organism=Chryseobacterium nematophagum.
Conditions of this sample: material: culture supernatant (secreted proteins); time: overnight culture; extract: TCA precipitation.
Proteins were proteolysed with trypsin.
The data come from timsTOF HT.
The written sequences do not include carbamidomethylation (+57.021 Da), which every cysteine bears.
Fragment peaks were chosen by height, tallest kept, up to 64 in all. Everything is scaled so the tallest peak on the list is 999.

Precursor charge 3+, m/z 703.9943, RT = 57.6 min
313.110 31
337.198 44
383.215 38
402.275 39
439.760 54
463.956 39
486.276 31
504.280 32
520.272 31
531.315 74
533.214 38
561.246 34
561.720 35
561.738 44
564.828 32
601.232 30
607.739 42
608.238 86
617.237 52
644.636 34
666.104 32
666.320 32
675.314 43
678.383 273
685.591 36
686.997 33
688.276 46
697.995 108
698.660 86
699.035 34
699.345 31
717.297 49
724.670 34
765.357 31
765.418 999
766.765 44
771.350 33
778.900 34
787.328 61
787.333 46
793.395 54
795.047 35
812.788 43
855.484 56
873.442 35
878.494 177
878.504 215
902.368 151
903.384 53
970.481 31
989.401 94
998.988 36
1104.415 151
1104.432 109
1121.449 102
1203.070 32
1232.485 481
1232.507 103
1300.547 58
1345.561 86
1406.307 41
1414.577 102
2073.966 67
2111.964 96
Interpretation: DGSYHQVDSDQLSFELAAK, confident
PTMs: none
Chemical formula: C91H136N24O34
Monoisotopic mass: 2108.9651 Da
Mass error: -1.9 ppm
Matched intensity: 57%
From protein: Elongation factor G (fusA, A0A3M7LG00)
Taxon: Chryseobacterium nematophagum
Precursor neutral mass: 2108.961 Da
Residues the ladder does not order: D1-Q6, L16-K19
Assigned peaks:
  765.418 y7
  1232.485 b11
  678.383 y6
  878.494 y8
  1104.415 b10
  902.368 b8
  697.995 precursor-H2O 3+
  1414.577 b13-H2O
  989.401 b9
  608.238 b11-NH3 2+
  1345.561 b12
  531.315 y5
  439.760 y8 2+
  787.333 b7
  688.276 b6
  607.739 b11-H2O 2+
  402.275 y4
  383.215 y7 2+